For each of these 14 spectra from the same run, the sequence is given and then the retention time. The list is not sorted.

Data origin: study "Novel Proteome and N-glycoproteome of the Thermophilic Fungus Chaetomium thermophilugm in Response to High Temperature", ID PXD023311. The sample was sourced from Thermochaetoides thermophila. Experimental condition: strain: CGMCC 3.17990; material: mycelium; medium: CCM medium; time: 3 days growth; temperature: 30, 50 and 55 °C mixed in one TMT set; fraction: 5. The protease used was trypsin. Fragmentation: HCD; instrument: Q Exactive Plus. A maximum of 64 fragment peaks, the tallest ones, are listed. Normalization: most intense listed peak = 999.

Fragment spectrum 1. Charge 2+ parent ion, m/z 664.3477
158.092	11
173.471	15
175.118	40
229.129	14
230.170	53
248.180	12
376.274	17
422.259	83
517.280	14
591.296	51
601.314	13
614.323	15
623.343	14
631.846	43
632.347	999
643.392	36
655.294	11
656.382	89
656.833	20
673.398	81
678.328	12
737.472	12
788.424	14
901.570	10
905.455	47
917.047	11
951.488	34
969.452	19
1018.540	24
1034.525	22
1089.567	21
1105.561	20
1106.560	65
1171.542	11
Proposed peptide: (tmt)-M(ox)YDSLGGLAR
Certainty: 0.99
Ions assigned: 158.092 = y1-NH3, 175.118 = y1, 229.129 = y2-NH3, 230.170 = intact tag, 591.296 = b3-CH4SO, 632.347 = prec-CH4SO++, 655.294 = b3, 673.398 = y7, 678.328 = b4-CH4SO, 788.424 = y8, 905.455 = b7-CH4SO, 951.488 = y9, 969.452 = b7, 1018.540 = b8-CH4SO
Recorded at 18.6 min

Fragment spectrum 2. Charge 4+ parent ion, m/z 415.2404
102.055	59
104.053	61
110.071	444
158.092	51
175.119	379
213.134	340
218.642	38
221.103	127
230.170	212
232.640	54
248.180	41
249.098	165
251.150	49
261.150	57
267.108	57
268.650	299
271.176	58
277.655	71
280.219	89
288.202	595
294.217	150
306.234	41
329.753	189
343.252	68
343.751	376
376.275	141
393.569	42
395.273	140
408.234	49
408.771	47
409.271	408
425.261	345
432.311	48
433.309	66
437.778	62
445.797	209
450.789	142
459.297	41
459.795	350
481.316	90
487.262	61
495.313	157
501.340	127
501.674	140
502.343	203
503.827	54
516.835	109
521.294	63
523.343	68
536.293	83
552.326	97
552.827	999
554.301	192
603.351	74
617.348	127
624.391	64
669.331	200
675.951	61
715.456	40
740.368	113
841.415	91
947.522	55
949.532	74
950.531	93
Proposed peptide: (tmt)-K(tmt)VMTADEHLR
Certainty: 0.99
Ions assigned: 102.055 = imm E, 104.053 = imm M, 110.071 = imm H, 158.092 = y1-NH3, 175.119 = y1, 213.134 = y3++, 230.170 = intact tag, 249.098 = internal EH-H2O, 251.150 = internal HL, 267.108 = internal EH, 268.650 = y4-H2O++, 271.176 = y2-NH3, 277.655 = y4++, 288.202 = y2, 294.217 = b1++, 343.751 = b2++, 408.234 = y3-NH3, 409.271 = b3++, 425.261 = y3, 450.789 = b4-H2O++, 459.795 = b4++, 495.313 = b5++, 536.293 = y4-H2O, 552.827 = b6++, 554.301 = y4, 617.348 = b7++, 669.331 = y5, 740.368 = y6, 841.415 = y7
Recorded at 10.9 min

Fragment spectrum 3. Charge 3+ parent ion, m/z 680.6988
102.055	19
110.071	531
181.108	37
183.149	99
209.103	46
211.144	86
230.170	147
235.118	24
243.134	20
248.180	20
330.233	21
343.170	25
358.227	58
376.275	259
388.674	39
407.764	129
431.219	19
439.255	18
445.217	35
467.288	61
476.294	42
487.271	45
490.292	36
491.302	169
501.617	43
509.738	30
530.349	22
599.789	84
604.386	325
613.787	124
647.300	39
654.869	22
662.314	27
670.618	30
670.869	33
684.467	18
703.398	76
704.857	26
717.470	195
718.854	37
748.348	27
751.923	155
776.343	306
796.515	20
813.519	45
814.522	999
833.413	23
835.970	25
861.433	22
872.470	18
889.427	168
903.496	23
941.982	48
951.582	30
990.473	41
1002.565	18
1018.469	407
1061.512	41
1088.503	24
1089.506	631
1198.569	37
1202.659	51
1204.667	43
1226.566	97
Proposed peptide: (tmt)-QEC(cam)EIEAHPLLDK(tmt)
Certainty: 0.99
Ions assigned: 102.055 = imm E, 110.071 = imm H, 181.108 = internal AH-CO, 183.149 = internal PL-CO, 209.103 = internal AH, 211.144 = internal PL, 230.170 = intact tag, 235.118 = internal HP, 243.134 = internal EI, 330.233 = a1, 358.227 = b1, 376.275 = y1, 407.764 = y5++, 439.255 = internal PLLD, 467.288 = y6-H2O++, 476.294 = y6++, 487.271 = b2, 491.302 = y2, 604.386 = y3, 613.787 = b8++, 647.300 = b3, 662.314 = b9++, 717.470 = y4, 718.854 = b10++, 748.348 = a4, 776.343 = b4, 796.515 = y5-H2O, 814.522 = y5, 833.413 = y12-NH3++, 861.433 = a5, 889.427 = b5, 951.582 = y6, 990.473 = a6, 1018.469 = b6, 1061.512 = a7, 1089.506 = b7, 1198.569 = a8, 1226.566 = b8
Recorded at 18.6 min

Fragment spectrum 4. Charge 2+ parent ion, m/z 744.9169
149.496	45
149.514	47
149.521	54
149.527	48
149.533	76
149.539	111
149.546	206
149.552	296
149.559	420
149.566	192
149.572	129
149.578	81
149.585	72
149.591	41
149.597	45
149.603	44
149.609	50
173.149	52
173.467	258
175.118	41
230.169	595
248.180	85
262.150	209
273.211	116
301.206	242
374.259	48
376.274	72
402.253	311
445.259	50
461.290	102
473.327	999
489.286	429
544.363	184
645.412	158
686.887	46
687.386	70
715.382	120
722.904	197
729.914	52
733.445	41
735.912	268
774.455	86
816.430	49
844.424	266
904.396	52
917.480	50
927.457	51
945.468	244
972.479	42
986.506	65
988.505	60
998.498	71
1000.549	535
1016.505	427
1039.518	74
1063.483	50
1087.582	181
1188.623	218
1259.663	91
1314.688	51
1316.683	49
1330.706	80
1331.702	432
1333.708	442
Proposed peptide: (tmt)-ATSPEETAPK(tmt)
Certainty: 0.99
Ions assigned: 230.169 = intact tag, 273.211 = a1, 301.206 = b1, 374.259 = a2, 376.274 = y1, 402.253 = b2, 461.290 = a3, 473.327 = y2, 489.286 = b3, 544.363 = y3, 645.412 = y4, 687.386 = a5, 715.382 = b5, 735.912 = prec-H2O++, 774.455 = y5, 816.430 = a6, 844.424 = b6, 917.480 = a7, 927.457 = b7-H2O, 945.468 = b7, 988.505 = a8, 998.498 = b8-H2O, 1000.549 = y7, 1016.505 = b8, 1087.582 = y8, 1188.623 = y9
Recorded at 10.4 min

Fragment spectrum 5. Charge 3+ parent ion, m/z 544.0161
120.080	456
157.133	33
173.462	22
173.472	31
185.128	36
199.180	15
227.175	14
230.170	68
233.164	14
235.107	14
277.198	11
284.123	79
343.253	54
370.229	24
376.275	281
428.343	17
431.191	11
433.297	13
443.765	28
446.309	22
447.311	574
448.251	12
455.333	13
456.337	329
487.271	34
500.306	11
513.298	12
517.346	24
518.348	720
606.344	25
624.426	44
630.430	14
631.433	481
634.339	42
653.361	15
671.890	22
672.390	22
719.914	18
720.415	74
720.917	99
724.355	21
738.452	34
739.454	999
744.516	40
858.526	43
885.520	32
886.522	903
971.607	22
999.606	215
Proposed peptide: (tmt)-LIPADFILAAK(tmt)
Certainty: 0.99
Ions assigned: 120.080 = imm F, 157.133 = internal LA-CO, 185.128 = internal LA, 199.180 = internal IL-CO, 227.175 = internal IL, 230.170 = intact tag, 284.123 = internal PAD, 343.253 = b1, 376.275 = y1, 428.343 = a2, 431.191 = internal PADF, 447.311 = y2, 456.337 = b2, 518.348 = y3, 624.426 = b4, 631.433 = y4, 739.454 = b5, 744.516 = y5, 858.526 = a6, 886.522 = b6, 971.607 = a7, 999.606 = b7
Recorded at 34.5 min

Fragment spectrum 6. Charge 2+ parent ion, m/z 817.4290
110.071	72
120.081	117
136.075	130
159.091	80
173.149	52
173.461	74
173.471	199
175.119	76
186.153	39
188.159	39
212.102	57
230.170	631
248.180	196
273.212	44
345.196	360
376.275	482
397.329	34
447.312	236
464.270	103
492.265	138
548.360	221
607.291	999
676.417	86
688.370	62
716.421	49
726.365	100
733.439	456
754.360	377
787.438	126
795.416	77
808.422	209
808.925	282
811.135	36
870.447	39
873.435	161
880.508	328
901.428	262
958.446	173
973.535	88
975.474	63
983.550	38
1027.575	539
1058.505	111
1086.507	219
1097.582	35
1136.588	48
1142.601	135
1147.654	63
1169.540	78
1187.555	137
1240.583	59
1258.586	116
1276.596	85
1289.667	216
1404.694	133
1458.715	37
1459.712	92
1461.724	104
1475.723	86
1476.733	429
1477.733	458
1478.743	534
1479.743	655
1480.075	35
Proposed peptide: (tmt)-DFDFFGQTAK(tmt)
Certainty: 0.90
Ions assigned: 120.081 = imm F, 230.170 = intact tag, 345.196 = b1, 376.275 = y1, 447.312 = y2, 464.270 = a2, 492.265 = b2, 548.360 = y3, 607.291 = b3, 676.417 = y4, 726.365 = a4, 733.439 = y5, 754.360 = b4, 808.422 = prec-H2O++, 808.925 = prec-NH3++, 873.435 = a5, 880.508 = y6, 901.428 = b5, 958.446 = b6, 1027.575 = y7, 1058.505 = a7, 1086.507 = b7, 1142.601 = y8, 1169.540 = b8-H2O, 1187.555 = b8, 1240.583 = b9-H2O, 1258.586 = b9, 1289.667 = y9
Recorded at 29.8 min

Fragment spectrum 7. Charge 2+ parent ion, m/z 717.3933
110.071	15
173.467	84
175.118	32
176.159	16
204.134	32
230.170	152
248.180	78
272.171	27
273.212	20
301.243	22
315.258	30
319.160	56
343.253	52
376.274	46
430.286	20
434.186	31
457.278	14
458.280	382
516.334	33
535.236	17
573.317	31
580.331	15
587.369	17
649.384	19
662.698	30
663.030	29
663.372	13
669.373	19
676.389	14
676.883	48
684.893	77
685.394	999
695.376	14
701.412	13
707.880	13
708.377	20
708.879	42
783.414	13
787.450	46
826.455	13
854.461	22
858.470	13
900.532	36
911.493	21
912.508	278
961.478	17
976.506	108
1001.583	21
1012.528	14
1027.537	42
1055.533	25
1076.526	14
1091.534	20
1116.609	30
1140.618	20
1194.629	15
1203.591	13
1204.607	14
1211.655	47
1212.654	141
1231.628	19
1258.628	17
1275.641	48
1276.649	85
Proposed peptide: (tmt)-LDPNNAGM(ox)K(tmt)
Certainty: 0.99
Ions assigned: 230.170 = intact tag, 315.258 = a1, 343.253 = b1, 376.274 = y1, 430.286 = a2, 458.280 = b2, 516.334 = y3-CH4SO, 580.331 = y3, 587.369 = y4-CH4SO, 669.373 = b4, 685.394 = prec-CH4SO++, 701.412 = y5-CH4SO, 708.377 = prec-H2O++, 708.879 = prec-NH3++, 783.414 = b5, 826.455 = a6, 854.461 = b6, 912.508 = y7-CH4SO, 976.506 = y7, 1027.537 = y8-CH4SO, 1091.534 = y8
Recorded at 13.1 min

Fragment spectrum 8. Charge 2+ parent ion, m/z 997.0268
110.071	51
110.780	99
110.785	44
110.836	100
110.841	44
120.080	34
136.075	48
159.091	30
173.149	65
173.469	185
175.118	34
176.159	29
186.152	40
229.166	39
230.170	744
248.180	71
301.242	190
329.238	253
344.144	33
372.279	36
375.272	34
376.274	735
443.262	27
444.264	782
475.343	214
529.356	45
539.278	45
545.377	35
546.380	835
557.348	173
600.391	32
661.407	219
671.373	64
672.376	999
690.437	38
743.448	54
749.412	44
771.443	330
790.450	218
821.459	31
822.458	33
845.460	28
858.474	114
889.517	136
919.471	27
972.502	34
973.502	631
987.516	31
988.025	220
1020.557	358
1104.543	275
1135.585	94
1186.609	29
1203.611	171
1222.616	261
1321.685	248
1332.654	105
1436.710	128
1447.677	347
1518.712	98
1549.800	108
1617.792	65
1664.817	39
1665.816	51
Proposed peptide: (tmt)-VDIDVSDMVEDAVK(tmt)
Certainty: 0.99
Ions assigned: 230.170 = intact tag, 301.242 = a1, 329.238 = b1, 344.144 = internal DID, 376.274 = y1, 444.264 = b2, 475.343 = y2, 529.356 = a3, 546.380 = y3, 557.348 = b3, 661.407 = y4, 672.376 = b4, 743.448 = a5, 771.443 = b5, 790.450 = y5, 858.474 = b6, 889.517 = y6, 973.502 = b7, 988.025 = prec-H2O++, 1020.557 = y7, 1104.543 = b8, 1135.585 = y8, 1203.611 = b9, 1222.616 = y9, 1321.685 = y10, 1332.654 = b10, 1436.710 = y11, 1447.677 = b11, 1518.712 = b12, 1549.800 = y12, 1617.792 = b13, 1664.817 = y13, 1665.816 = y13 M+1
Recorded at 32.8 min

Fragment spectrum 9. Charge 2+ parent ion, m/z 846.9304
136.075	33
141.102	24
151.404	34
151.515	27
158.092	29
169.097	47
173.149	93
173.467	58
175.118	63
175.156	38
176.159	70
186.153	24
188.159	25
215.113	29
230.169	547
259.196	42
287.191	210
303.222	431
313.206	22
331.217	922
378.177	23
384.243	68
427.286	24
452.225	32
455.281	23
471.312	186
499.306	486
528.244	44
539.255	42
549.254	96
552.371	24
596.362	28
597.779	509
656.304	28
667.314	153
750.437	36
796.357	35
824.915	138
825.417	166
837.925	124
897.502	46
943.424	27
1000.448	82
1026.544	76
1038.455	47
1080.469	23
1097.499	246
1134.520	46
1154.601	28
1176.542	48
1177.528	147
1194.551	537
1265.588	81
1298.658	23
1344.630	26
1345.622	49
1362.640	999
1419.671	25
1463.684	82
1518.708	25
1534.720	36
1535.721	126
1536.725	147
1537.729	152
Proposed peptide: (tmt)-TPAPPGFEQSGYGR
Certainty: 0.99
Ions assigned: 136.075 = imm Y, 141.102 = internal PA-CO, 158.092 = y1-NH3, 169.097 = internal PA, 175.118 = y1, 215.113 = y2-NH3, 230.169 = intact tag, 303.222 = a1, 331.217 = b1, 378.177 = y3-NH3, 452.225 = y4, 471.312 = a3, 499.306 = b3, 528.244 = internal PPGFE, 539.255 = y5, 549.254 = y10++, 596.362 = b4, 597.779 = y11++, 656.304 = internal PPGFEQ, 667.314 = y6, 750.437 = b6, 796.357 = y7, 837.925 = prec-H2O++, 897.502 = b7, 943.424 = y8, 1000.448 = y9, 1026.544 = b8, 1080.469 = y10-NH3, 1097.499 = y10, 1154.601 = b9, 1176.542 = y11-H2O, 1177.528 = y11-NH3, 1194.551 = y11, 1265.588 = y12, 1298.658 = b11, 1344.630 = y13-H2O, 1345.622 = y13-NH3, 1362.640 = y13
Recorded at 17.0 min

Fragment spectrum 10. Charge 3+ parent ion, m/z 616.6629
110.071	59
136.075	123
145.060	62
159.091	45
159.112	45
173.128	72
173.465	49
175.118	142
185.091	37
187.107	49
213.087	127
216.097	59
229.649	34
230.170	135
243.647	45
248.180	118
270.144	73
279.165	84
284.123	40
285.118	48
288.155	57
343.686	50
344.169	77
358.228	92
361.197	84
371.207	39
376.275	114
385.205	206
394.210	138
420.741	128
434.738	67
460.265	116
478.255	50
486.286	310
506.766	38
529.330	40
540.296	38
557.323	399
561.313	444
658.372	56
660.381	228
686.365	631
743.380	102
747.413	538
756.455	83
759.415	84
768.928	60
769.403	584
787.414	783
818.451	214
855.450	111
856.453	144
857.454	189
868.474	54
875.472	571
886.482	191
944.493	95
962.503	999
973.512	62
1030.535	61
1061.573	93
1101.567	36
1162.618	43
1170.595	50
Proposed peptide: (tmt)-QQAETVSGASVTVWR
Certainty: 0.99
Ions assigned: 145.060 = internal SG, 159.091 = imm W, 159.112 = internal VS-CO, 175.118 = y1, 187.107 = internal VS, 216.097 = internal SGA, 230.170 = intact tag, 270.144 = internal TVS-H2O, 288.155 = internal TVS, 344.169 = y2-NH3, 358.228 = b1, 361.197 = y2, 460.265 = y3, 486.286 = b2, 529.330 = a3, 540.296 = b3-NH3, 557.323 = b3, 561.313 = y4, 658.372 = a4, 660.381 = y5, 686.365 = b4, 747.413 = y6, 759.415 = a5, 769.403 = b5-H2O, 787.414 = b5, 818.451 = y7, 857.454 = y8-H2O, 868.474 = b6-H2O, 875.472 = y8, 886.482 = b6, 944.493 = y9-H2O, 962.503 = y9, 973.512 = b7, 1030.535 = b8, 1061.573 = y10, 1101.567 = b9, 1162.618 = y11, 1170.595 = b10-H2O
Recorded at 19.9 min

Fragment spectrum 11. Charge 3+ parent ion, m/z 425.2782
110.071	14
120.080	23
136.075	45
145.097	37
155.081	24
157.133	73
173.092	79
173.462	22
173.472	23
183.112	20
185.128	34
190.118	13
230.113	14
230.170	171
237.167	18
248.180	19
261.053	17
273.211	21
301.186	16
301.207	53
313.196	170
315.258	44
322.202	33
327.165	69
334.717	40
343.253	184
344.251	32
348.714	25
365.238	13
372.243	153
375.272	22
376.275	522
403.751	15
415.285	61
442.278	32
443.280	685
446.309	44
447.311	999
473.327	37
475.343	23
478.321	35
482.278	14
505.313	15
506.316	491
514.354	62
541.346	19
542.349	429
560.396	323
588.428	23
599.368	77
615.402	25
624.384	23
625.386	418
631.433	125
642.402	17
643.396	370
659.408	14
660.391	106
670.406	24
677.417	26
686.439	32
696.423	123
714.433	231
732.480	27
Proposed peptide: (tmt)-AAAVTALAK(tmt)
Certainty: 0.99
Ions assigned: 145.097 = internal TA-CO, 155.081 = internal TA-H2O, 157.133 = internal AL-CO, 173.092 = internal TA, 185.128 = internal AL, 230.170 = intact tag, 273.211 = a1, 301.207 = b1, 344.251 = a2, 372.243 = b2, 376.275 = y1, 415.285 = a3, 443.280 = b3, 447.311 = y2, 514.354 = a4, 542.349 = b4, 560.396 = y3, 615.402 = a5, 625.386 = b5-H2O, 631.433 = y4, 643.396 = b5, 686.439 = a6, 696.423 = b6-H2O, 714.433 = b6, 732.480 = y5
Recorded at 18.7 min

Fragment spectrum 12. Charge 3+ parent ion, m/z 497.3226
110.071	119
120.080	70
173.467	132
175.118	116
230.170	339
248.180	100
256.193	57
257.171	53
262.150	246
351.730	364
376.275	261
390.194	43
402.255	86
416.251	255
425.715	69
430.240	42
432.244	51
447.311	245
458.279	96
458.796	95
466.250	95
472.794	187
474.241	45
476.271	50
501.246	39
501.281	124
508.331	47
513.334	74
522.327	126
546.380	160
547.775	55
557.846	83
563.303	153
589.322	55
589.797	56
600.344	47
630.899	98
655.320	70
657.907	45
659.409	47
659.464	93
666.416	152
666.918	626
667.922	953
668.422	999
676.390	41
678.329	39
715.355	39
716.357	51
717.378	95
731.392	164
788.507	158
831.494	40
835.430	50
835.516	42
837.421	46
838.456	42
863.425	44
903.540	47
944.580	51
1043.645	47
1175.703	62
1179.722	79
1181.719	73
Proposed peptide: (tmt)-K(tmt)DELVAK(tmt)
Certainty: 0.99
Ions assigned: 230.170 = intact tag, 351.730 = b2++, 376.275 = y1, 416.251 = b3++, 447.311 = y2, 472.794 = b4++, 522.327 = b5++, 546.380 = y3, 557.846 = b6++, 659.464 = y4, 788.507 = y5, 831.494 = b3, 903.540 = y6, 944.580 = b4, 1043.645 = b5
Recorded at 14.5 min

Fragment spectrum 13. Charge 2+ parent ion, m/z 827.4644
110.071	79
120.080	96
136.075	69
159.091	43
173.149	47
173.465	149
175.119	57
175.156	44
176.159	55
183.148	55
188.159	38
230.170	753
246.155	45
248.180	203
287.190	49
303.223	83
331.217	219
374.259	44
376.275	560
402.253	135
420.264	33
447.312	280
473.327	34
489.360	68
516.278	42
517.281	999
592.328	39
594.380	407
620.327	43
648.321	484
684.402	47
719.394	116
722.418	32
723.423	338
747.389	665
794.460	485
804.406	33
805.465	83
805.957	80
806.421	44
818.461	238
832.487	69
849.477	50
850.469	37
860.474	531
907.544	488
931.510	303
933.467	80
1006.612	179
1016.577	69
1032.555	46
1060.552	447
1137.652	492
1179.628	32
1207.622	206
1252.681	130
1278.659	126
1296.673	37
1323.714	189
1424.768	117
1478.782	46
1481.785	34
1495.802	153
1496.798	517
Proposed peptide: (tmt)-TADMVLAEFAK(tmt)
Certainty: 0.99
Ions assigned: 120.080 = imm F, 230.170 = intact tag, 303.223 = a1, 331.217 = b1, 374.259 = a2, 376.275 = y1, 402.253 = b2, 447.312 = y2, 517.281 = b3, 594.380 = y3, 620.327 = a4, 648.321 = b4, 719.394 = a5, 723.423 = y4, 747.389 = b5, 794.460 = y5, 818.461 = prec-H2O++, 860.474 = b6, 907.544 = y6, 931.510 = b7, 1006.612 = y7, 1032.555 = a8, 1060.552 = b8, 1137.652 = y8, 1179.628 = a9, 1207.622 = b9, 1252.681 = y9, 1278.659 = b10, 1323.714 = y10
Recorded at 31.7 min

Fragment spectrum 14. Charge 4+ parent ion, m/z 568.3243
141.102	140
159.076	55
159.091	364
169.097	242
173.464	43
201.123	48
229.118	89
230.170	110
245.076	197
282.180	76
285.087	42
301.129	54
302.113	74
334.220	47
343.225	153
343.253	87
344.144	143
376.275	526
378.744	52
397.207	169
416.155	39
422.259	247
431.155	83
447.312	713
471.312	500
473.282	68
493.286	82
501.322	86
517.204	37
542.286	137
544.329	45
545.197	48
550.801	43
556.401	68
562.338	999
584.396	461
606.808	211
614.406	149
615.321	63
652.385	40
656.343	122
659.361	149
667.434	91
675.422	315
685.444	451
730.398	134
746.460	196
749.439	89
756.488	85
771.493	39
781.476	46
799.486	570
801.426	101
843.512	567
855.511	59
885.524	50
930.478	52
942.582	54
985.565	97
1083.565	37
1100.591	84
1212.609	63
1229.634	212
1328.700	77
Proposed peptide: (tmt)-LQITNWDEVVPALDAK(tmt)
Certainty: 0.99
Ions assigned: 141.102 = internal PA-CO, 159.091 = imm W, 169.097 = internal PA, 201.123 = internal EV-CO, 229.118 = internal EV, 230.170 = intact tag, 245.076 = internal DE, 282.180 = internal PAL, 301.129 = internal NW, 302.113 = internal WD, 343.253 = b1, 344.144 = internal DEV, 376.275 = y1, 397.207 = internal PALD, 416.155 = internal NWD, 422.259 = y6++, 431.155 = internal WDE, 447.312 = y2, 471.312 = b2, 517.204 = internal TNWD, 544.329 = y3-H2O, 545.197 = internal NWDE, 556.401 = a3, 562.338 = y3, 584.396 = b3, 667.434 = b4-H2O, 675.422 = y4, 685.444 = b4, 746.460 = y5, 771.493 = a5, 781.476 = b5-H2O, 799.486 = b5, 843.512 = y6, 942.582 = y7, 985.565 = b6, 1083.565 = b7-NH3, 1100.591 = b7, 1212.609 = b8-NH3, 1229.634 = b8, 1328.700 = b9
Recorded at 33.5 min